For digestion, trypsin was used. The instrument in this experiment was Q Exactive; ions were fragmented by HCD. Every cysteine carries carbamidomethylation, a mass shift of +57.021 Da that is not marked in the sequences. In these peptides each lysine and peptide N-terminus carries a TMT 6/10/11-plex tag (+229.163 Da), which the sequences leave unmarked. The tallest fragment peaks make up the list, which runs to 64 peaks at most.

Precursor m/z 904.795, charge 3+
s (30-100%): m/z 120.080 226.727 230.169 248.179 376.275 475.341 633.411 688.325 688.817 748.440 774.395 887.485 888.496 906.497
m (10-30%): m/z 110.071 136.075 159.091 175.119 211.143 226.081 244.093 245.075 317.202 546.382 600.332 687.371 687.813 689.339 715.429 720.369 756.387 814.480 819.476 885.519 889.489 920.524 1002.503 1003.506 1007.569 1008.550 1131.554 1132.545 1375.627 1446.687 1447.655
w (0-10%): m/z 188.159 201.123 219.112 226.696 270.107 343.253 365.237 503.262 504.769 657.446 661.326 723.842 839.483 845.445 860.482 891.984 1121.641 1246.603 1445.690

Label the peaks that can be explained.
{"y1 +K": 376.275, "y2 +V": 475.341, "y3 +A": 546.382, "y4 +S": 633.411, "y5 +D": 748.440, "y6 +A": 819.476, "y7 +T": 920.524, "y8 +S": 1007.569, "b1 +S": 317.202, "b3 +PW": 600.332, "b4 +S": 687.371, "b5 +S": 774.395, "b6 +L": 887.485, "b7 +D": 1002.503, "b8 +E": 1131.554, "b11 +NEA": 1445.690, "b5-H2O": 756.387, "Imm-F": 120.080, "Imm-W": 159.091, "intact tag": 230.169, "b6 isotope": 888.496, "b6 2nd isotope": 889.489, "b8 isotope": 1132.545, "b11 isotope": 1446.687}

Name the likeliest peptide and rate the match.
SPWSSLDENEAFLSTADSAVK
Chance of being right: 99%

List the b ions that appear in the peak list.
b1, b3, b4, b5, b6, b7, b8 and b11.

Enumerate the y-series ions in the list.
y1, y2, y3, y4, y5, y6, y7 and y8.